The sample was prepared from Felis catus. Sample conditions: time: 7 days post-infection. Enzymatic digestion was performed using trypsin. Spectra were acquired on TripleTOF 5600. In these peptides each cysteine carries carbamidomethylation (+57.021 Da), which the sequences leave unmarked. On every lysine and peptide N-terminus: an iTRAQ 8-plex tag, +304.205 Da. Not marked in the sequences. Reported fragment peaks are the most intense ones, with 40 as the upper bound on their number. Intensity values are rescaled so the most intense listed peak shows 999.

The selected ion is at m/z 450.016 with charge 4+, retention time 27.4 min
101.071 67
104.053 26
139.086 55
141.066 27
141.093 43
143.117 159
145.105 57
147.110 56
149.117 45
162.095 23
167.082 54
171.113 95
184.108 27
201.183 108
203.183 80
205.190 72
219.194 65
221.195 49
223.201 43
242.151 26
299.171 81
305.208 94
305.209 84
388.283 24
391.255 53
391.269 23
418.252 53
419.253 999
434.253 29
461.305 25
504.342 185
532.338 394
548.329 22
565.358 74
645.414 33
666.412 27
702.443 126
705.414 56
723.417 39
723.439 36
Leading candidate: NIIGLQMGTNK
P(correct): 0.99
Next best: -
Mods: only the fixed ones; Chemical formula: C64[13C]14H137N21[15N]2O22S; Monoisotopic mass: 1796.0440 Da; Matched intensity: 69%; Protein match: Calponin (CNN1, A0ABI7ZW27); Residues: 185-195; Protein's organism: Felis catus
Matched peaks:
| m/z | ion |
|---|---|
| 419.253 | b1 |
| 532.338 | b2 |
| 504.342 | a2 |
| 143.117 | internal-IG-CO |
| 702.443 | b4 |
| 171.113 | internal-IG |
| 305.209 | intact tag |
| 299.171 | internal-GLQ |
| 565.358 | y2 |
| 101.071 | immonium Q |
| 705.414 | y4-H2O |
| 391.255 | a1 |
| 645.414 | b3 |
| 666.412 | y3 |
| 104.053 | immonium M |
| 242.151 | internal-LQ |
| 548.329 | y2-NH3 |